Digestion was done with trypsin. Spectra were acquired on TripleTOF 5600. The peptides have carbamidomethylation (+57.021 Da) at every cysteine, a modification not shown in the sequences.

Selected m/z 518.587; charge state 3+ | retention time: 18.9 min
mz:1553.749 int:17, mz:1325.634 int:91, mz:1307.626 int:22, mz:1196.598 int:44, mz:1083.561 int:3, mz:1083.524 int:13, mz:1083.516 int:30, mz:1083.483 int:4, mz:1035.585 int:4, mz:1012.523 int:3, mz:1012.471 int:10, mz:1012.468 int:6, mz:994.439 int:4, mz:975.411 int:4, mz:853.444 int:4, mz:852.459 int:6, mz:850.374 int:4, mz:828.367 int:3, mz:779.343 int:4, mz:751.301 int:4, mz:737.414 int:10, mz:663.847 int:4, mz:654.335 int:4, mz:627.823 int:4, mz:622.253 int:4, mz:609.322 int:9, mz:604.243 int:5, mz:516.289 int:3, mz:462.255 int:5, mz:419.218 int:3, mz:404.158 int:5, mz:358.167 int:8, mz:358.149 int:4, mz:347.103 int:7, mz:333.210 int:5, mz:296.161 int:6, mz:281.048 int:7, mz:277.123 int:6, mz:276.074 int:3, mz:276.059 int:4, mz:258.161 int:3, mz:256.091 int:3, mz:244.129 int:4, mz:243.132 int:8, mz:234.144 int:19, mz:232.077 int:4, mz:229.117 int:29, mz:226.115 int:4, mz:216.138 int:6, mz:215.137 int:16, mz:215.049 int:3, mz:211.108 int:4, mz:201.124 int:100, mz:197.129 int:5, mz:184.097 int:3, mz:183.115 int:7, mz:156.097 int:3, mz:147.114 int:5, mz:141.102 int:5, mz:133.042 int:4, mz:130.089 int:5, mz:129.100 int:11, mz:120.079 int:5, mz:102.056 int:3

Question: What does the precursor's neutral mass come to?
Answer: 1552.739 Da = 3 × (m/z − 1.00728).

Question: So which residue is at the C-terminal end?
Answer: Lysine, i.e. K.

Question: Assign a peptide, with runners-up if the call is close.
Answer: DLELACDKFEVSK (confidence 99%)

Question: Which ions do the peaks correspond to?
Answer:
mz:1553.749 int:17 [p], mz:1325.634 int:91 [y11], mz:1307.626 int:22 [y11-H2O], mz:1196.598 int:44 [y10], mz:1083.561 int:3 [none], mz:1083.524 int:13 [none], mz:1083.516 int:30 [y9], mz:1083.483 int:4 [none], mz:1035.585 int:4 [none], mz:1012.523 int:3 [none], mz:1012.471 int:10 [y8], mz:1012.468 int:6 [none], mz:994.439 int:4 [none], mz:975.411 int:4 [none], mz:853.444 int:4 [none], mz:852.459 int:6 [none], mz:850.374 int:4 [none], mz:828.367 int:3 [none], mz:779.343 int:4 [none], mz:751.301 int:4 [none], mz:737.414 int:10 [y6], mz:663.847 int:4 [none], mz:654.335 int:4 [none], mz:627.823 int:4 [none], mz:622.253 int:4 [none], mz:609.322 int:9 [y5], mz:604.243 int:5 [none], mz:516.289 int:3 [none], mz:462.255 int:5 [y4], mz:419.218 int:3 [none], mz:404.158 int:5 [CDK internal], mz:358.167 int:8 [none], mz:358.149 int:4 [none], mz:347.103 int:7 [ACD internal], mz:333.210 int:5 [y3], mz:296.161 int:6 [y5-H2O++], mz:281.048 int:7 [none], mz:277.123 int:6 [none], mz:276.074 int:3 [none], mz:276.059 int:4 [CD internal], mz:258.161 int:3 [none], mz:256.091 int:3 [none], mz:244.129 int:4 [DK internal], mz:243.132 int:8 [LE internal], mz:234.144 int:19 [y2], mz:232.077 int:4 [AC internal], mz:229.117 int:29 [b2], mz:226.115 int:4 [none], mz:216.138 int:6 [LE-CO internal isotope], mz:215.137 int:16 [LE-CO internal], mz:215.049 int:3 [none], mz:211.108 int:4 [b2-H2O], mz:201.124 int:100 [a2], mz:197.129 int:5 [none], mz:184.097 int:3 [none], mz:183.115 int:7 [none], mz:156.097 int:3 [none], mz:147.114 int:5 [y1], mz:141.102 int:5 [none], mz:133.042 int:4 [imm. C(cam)], mz:130.089 int:5 [none], mz:129.100 int:11 [y1-H2O], mz:120.079 int:5 [imm. F], mz:102.056 int:3 [imm. E]

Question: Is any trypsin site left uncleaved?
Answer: 1, after K8.

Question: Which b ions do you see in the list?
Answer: b2.